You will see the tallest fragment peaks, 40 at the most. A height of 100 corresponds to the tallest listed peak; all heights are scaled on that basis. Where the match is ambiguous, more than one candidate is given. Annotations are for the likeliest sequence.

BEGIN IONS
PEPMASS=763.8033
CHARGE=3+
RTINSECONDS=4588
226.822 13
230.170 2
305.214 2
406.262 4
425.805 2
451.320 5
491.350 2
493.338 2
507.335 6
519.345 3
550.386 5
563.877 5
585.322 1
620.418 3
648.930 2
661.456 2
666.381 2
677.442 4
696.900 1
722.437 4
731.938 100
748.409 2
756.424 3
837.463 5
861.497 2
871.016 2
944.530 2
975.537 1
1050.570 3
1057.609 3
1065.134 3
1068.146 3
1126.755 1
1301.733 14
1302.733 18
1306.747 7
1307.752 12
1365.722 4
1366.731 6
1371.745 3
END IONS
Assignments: y1 at 451.32, y2 at 550.39, y4 at 722.44, y5 at 837.46, y8 at 1050.57, b2^2 at 425.81, b3^2 at 507.34, b4 at 1126.76, b4^2 at 563.88, b5^2 at 620.42, b6^2 at 648.93, b7^2 at 677.44, y7-H2O at 975.54, intact tag at 305.21
Putative peptide: (tmtpro)-K(tmtpro)LYILGGVN(deam)GDVK(tmtpro) (0.99)
Mods: a TMTpro tag on the N-terminus, a TMTpro tag on K1, deamidation on N9 and a TMTpro tag on K13
Chemical formula: C87[13C]21H180N18[15N]6O28
Monoisotopic mass: 2288.3926 Da
Precursor mass error: -2.0 ppm
Backbone bonds with an ion: 10 of 12
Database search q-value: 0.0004
Protein's organism: Bdellovibrio bacteriovorus
Order not shown by the fragments: K1-L2, G10-D11

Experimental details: The digest was prepared with trypsin. The experiment used Orbitrap Fusion Lumos as its mass spectrometer.